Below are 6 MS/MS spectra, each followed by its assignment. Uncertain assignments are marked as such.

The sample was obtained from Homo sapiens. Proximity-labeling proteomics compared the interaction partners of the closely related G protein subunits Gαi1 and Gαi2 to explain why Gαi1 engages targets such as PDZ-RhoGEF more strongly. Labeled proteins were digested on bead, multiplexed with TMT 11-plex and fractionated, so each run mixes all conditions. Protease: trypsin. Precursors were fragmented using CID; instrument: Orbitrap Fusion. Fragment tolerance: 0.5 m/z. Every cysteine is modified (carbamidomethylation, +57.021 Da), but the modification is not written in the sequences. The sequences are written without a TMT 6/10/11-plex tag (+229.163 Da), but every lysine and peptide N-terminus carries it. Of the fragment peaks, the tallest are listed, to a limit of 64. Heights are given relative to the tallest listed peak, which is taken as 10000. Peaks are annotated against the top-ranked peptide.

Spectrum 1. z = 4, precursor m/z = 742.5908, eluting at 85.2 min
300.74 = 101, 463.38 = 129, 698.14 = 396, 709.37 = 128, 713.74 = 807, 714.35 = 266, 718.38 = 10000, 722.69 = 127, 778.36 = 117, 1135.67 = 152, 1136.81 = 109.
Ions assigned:
  463.38 y2
  698.14 y15+++
  778.36 b6-H3PO4
  1135.67 b18-H3PO4++
  718.38 precursor-H3PO4++++
Call: GS[Phospho]YGSDAEEEEYRQQLSEHSK
ID confidence: less likely
Alternatives: GSYGS[Phospho]DAEEEEYRQQLSEHSK (less likely); GSYGSDAEEEEYRQQLS[Phospho]EHSK (less likely)
Positional isomers that this scan does not fully resolve.

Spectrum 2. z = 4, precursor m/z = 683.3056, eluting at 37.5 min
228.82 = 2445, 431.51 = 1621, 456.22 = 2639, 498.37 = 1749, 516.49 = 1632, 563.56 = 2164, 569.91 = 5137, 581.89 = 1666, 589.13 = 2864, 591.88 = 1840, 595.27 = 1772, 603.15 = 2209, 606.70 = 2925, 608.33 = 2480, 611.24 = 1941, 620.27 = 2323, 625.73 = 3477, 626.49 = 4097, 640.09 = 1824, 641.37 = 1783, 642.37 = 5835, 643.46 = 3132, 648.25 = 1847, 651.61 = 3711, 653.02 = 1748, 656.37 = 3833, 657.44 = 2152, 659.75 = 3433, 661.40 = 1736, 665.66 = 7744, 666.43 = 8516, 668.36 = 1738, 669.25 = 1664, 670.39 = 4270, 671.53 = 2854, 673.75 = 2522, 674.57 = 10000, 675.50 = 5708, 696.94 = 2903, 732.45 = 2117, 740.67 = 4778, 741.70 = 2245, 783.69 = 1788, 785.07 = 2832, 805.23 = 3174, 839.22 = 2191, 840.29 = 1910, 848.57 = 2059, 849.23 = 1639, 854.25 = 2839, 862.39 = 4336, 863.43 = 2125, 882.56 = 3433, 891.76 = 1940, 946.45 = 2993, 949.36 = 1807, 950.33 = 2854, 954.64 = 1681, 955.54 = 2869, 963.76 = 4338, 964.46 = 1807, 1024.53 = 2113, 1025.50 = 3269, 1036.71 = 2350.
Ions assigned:
  456.22 y4
  228.82 y4++
  642.37 y6
  805.23 y7
  862.39 y8
  949.36 y9
  626.49 y12++
  854.25 y17++
  569.91 y17+++
  946.45 y19++
  589.13 b4
  1024.53 b8
  668.36 b11++
  696.94 b12++
  740.67 b13++
  783.69 b14++
  891.76 b16++
  963.76 b18++
  882.56 b16-H2O++
  643.46 y6 13C
  863.43 y8 13C
Call: SGQSSYGQHSSGSSQSSGYGQ[Deamidated]HGSR
ID confidence: highly likely
Backbone bonds with an ion: 12 of 24

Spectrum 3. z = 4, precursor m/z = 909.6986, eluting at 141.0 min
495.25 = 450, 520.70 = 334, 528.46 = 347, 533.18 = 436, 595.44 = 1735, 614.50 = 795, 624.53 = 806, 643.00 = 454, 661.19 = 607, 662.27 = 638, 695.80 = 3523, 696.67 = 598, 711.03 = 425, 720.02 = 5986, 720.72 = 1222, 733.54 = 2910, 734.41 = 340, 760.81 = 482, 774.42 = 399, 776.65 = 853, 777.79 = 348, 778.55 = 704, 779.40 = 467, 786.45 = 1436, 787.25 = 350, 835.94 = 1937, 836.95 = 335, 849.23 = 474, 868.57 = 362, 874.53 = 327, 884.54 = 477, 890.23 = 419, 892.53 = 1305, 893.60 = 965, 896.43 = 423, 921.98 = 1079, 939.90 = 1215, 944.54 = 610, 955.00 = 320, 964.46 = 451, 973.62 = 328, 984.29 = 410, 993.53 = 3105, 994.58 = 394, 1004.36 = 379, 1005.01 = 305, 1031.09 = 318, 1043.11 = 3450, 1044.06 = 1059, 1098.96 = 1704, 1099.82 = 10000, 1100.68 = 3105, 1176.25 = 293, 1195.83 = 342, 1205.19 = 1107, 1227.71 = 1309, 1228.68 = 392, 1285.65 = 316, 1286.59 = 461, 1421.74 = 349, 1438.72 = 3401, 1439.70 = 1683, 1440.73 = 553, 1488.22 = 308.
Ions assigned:
  533.18 y4
  661.19 y5
  774.42 y6
  944.54 y8
  1227.71 y11
  1438.72 y14
  720.02 y14++
  776.65 y15++
  786.45 b12++
  835.94 b13++
  892.53 b14++
  993.53 b16++
  1043.11 b17++
  1099.82 b18++
  1205.19 b21++
  1488.22 b27++
  1421.74 y14-NH3
  1228.68 y11 13C
  1439.70 y14 13C
Call: DNPHFEN[Deamidated]GETSIVISDVLPGGPADGLLQENDR
ID confidence: more likely than not
Alternatives: DN[Deamidated]PHFENGETSIVISDVLPGGPADGLLQENDR (less likely)
Positional isomers that this scan does not fully resolve.

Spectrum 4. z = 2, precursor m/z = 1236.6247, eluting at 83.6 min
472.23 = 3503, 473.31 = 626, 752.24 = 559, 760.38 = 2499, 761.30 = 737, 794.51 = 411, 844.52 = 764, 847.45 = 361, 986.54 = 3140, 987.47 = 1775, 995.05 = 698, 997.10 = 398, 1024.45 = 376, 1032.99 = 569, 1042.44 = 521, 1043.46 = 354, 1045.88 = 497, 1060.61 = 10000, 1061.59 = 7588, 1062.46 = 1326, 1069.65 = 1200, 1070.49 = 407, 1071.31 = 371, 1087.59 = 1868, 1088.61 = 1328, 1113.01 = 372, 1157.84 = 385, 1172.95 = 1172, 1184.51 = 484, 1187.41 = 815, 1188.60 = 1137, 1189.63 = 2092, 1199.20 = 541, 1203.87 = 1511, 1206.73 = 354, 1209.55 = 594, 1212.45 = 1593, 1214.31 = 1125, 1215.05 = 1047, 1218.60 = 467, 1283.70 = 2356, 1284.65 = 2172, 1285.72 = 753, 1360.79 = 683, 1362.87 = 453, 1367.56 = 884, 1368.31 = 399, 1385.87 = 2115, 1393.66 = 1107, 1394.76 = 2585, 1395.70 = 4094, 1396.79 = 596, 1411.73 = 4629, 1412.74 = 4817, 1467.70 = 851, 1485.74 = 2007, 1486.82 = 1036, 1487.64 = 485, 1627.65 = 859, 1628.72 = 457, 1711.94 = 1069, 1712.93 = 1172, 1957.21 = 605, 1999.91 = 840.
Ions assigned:
  760.38 y7
  986.54 y9
  1087.59 y10
  1283.70 y12
  1411.73 y13
  1627.65 y15
  1999.91 y19
  472.23 b2
  844.52 b6
  1060.61 b8
  1188.60 b9
  1485.74 b12
  1711.94 b14
  1393.66 y13-H2O
  1394.76 y13-NH3
  1042.44 b8-H2O
  1467.70 b12-H2O
  473.31 b2 13C
  761.30 y7 13C
  987.47 y9 13C
  1043.46 b8-H2O 13C
  1061.59 b8 13C
  1088.61 y10 13C
  1284.65 y12 13C
  1412.74 y13 13C
  1486.82 b12 13C
  1628.72 y15 13C
  1712.93 b14 13C
Call: LEPSTSTDQPVTPEPTSQATR via the M+1 peak
ID confidence: highly likely
Backbone bonds with an ion: 7 of 20

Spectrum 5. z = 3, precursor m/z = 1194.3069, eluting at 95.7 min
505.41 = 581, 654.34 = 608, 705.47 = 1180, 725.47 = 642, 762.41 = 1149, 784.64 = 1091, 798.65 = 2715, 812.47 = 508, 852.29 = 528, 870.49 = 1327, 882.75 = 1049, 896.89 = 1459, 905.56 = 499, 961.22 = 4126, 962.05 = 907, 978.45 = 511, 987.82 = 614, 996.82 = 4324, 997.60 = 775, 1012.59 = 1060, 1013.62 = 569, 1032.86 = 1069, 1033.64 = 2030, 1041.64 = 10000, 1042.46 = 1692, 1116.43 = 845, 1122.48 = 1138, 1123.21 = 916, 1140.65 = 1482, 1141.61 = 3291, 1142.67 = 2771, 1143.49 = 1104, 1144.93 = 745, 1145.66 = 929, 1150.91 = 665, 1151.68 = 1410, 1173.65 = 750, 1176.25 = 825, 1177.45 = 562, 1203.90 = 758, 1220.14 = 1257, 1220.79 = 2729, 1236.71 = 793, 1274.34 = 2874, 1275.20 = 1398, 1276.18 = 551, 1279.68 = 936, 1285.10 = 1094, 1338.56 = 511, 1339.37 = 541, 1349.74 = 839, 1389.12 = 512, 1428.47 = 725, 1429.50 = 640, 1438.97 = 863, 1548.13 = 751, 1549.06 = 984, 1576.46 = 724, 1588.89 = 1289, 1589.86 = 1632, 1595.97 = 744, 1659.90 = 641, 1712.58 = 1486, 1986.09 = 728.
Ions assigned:
  505.41 y2
  705.47 y4
  905.56 y6
  1033.64 y7
  1349.74 y10
  1588.89 y13
  1659.90 y14
  1220.14 y19++
  1285.10 y20++
  1428.47 y23++
  1548.13 y26++
  1576.46 y27++
  654.34 b5
  725.47 b6
  812.47 b7
  1012.59 b9
  1141.61 b10
  1595.97 b12
  798.65 b12++
  896.89 b14++
  961.22 b15++
  996.82 b16++
  1116.43 b19++
  1274.34 b22++
  1338.56 b23++
  1389.12 b24++
  1013.62 b9 13C
  1142.67 b10 13C
Call: AQGPAASAEEPKPVEAPAANSDQTVTVKE via the M+1 peak
ID confidence: less likely
Alternatives: AQGPAASAEEPKPVEAPAAN[Deamidated]SDQTVTVKE (less likely)
Deamidation and a 13C precursor both add about 1 Da.

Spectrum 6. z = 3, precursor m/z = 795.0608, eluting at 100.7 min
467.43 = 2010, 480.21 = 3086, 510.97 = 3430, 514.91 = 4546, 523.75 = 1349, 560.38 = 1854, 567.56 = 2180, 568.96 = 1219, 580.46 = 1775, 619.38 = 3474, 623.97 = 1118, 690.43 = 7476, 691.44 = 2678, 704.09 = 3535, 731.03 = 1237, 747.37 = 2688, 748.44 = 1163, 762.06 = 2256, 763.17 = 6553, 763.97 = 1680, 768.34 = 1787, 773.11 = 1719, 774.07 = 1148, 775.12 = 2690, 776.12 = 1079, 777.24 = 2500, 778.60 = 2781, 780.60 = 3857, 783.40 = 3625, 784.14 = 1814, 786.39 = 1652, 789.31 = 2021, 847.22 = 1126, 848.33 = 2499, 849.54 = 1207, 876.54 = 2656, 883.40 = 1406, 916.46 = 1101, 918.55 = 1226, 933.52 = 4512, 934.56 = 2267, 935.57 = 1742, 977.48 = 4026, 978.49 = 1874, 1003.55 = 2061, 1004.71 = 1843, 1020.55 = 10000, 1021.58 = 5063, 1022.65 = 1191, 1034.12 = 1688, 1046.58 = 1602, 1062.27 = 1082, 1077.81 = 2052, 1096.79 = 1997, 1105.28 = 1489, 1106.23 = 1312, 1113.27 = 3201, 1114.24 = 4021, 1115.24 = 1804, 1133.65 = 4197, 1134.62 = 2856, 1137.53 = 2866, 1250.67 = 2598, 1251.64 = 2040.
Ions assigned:
  933.52 y6
  467.43 y6++
  1020.55 y7
  510.97 y7++
  1133.65 y8
  567.56 y8++
  704.09 y11++
  1034.12 y17++
  977.48 b7
  883.40 b15++
  916.46 y6-NH3
  1003.55 y7-NH3
  747.37 y4 or y12++
  934.56 y6 13C
  978.49 b7 13C
  1021.58 y7 13C
  1134.62 y8 13C
Call: SGNWDTSGSELSEGELEK
ID confidence: about even